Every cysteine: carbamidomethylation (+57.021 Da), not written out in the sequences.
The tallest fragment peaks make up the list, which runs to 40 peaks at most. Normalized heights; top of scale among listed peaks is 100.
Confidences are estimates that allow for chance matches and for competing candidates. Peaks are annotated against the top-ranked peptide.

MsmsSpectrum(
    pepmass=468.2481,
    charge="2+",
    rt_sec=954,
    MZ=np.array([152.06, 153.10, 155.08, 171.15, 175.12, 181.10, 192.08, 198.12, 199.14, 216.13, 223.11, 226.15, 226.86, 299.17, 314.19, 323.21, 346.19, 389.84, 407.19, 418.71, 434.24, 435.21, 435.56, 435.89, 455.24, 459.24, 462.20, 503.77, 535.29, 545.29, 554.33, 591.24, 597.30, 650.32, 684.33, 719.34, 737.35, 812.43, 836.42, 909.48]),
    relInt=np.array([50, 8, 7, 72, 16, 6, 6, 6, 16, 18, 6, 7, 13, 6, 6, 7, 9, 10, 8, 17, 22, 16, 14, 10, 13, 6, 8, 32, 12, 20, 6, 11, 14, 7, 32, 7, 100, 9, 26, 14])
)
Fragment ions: 171.15 [a2], 199.14 [b2], 407.19 [y3], 418.71 [y7^2], 459.24 [precursor-H2O^2], 462.20 [internal-SDKM], 535.29 [y4], 650.32 [y5], 719.34 [y6-H2O], 737.35 [y6], 836.42 [y7]
Candidate: VVSDKMEK (very high, 99%)
Precursor mass error: +2.4 ppm | Matched intensity: 42% | From protein: Small ribosomal subunit protein uS17 (rpsQ, P0AG65) | Position in protein: 12-19 | Protein's organism: Escherichia coli | Observed mass: 934.482 Da

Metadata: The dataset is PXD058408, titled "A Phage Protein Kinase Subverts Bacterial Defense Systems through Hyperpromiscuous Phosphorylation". Sample from Escherichia coli. Proteins were digested with trypsin. Method used for fragmentation: HCD.